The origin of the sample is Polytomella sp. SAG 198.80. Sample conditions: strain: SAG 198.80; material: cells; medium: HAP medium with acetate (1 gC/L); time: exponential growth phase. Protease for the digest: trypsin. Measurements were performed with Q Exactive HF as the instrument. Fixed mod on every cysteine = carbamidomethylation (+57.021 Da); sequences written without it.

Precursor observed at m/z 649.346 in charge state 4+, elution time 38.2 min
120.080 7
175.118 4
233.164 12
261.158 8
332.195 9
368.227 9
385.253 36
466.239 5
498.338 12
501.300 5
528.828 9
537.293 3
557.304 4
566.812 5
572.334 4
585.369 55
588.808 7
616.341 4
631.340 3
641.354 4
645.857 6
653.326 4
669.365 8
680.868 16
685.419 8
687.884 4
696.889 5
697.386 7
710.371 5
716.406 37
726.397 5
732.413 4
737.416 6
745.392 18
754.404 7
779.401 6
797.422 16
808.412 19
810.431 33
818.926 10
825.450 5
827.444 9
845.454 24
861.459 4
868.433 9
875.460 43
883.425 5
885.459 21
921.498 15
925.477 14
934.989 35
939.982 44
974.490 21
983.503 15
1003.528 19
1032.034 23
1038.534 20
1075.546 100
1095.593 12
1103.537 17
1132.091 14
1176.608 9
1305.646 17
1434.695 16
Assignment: LFAISGHVNRPVTVEEEMSIPLR - 0.99
Molecular formula: C115H188N32O34S
Calculated mass: 2593.3686 Da
Intensity explained: 66%
Bond coverage: 17 of 22
Source protein: NADH dehydrogenase [ubiquinone] flavoprotein 1, mitochondrial (PPAR00522_LOCUS14001, A0A7S0V3A3)
Order not fixed by the main ion series: L1-F2, N9-R10, P11-T13, P21-L22
Annotated peaks:
120.080	imm. F
175.118	y1
233.164	a2
261.158	b2
332.195	b3
368.227	y3-17
385.253	y3
498.338	y4
585.369	y5
687.884	b13-18^2+
696.889	b13^2+
697.386	b13^2+ 13C
716.406	y6
726.397	b7
737.416	b14-18^2+
825.450	b8
827.444	y7-18
845.454	y7
875.460	b16^2+
885.459	y15^2+
921.498	b9-18
934.989	y16^2+
939.982	b17^2+
974.490	y8
1003.528	y17^2+
1032.034	y18^2+
1075.546	y19^2+
1095.593	b10
1103.537	y9
1132.091	y20^2+